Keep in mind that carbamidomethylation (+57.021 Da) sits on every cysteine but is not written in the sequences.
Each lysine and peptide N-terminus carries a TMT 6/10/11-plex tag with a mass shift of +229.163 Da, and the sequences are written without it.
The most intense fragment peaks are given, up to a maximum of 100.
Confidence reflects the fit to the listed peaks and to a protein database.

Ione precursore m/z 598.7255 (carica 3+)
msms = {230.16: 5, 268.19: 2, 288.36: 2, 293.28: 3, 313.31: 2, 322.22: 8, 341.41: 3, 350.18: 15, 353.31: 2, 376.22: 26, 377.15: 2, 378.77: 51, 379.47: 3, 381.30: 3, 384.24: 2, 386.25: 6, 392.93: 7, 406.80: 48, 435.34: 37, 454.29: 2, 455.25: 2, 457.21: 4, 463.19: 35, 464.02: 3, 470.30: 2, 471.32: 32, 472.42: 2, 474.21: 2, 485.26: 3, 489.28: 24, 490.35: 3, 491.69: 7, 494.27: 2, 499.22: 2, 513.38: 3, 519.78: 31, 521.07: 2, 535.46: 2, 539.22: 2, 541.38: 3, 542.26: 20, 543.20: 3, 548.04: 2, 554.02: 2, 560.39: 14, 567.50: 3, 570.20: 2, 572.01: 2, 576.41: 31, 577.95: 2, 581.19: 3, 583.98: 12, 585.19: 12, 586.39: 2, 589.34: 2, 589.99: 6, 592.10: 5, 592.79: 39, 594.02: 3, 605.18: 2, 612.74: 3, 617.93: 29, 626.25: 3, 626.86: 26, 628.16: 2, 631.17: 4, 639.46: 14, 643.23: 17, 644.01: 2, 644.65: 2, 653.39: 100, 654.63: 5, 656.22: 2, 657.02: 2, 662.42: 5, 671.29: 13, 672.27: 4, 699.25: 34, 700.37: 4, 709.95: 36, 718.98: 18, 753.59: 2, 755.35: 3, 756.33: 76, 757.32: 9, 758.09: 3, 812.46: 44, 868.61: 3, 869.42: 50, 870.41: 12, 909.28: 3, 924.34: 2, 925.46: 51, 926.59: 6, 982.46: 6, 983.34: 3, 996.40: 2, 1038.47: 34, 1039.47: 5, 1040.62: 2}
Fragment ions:
376.22,y1 +K
489.28,y2 +I
560.39,y3 +A
643.23,y4 +T(-18.01)
756.33,y5 +L
378.77,y5++
869.42,y6 +I
435.34,y6++
982.46,y7 +L
491.69,y7++
457.21,b2 +NL
699.25,b4 +QN
350.18,b4++
812.46,b5 +L
925.46,b6 +L
463.19,b6++
1038.47,b7 +I
519.78,b7++
576.41,b8++ +L
617.93,b9++ +T(-18.01)
653.39,b10++ +A
709.95,b11++ +I
471.32,y2-H2O
542.26,y3-H2O
671.29,a4
592.79,precursor-H2O+++
377.15,y1 M+1
472.42,y2-H2O M+1
490.35,y2 M+1
543.20,y3-H2O M+1
700.37,b4 M+1
757.32,y5 M+1
870.41,y6 M+1
926.59,b6 M+1
983.34,y7 M+1
1039.47,b7 M+1
Leading candidate: NLQNLLILT(-18.01)AIK [90%]
Chemical formula: C78[13C]8H150N18[15N]2O20; Intensity explained: 76%; Bond coverage: 9 of 11; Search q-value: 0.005; Stretches of unproven order: N1-L2, Q3-N4

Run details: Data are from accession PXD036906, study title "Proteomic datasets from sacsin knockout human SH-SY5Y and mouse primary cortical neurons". organism=Mus musculus. Proteins were proteolysed with trypsin. MS/MS fragmentation: CID. The fragment scans are low resolution (about ±0.5 m/z).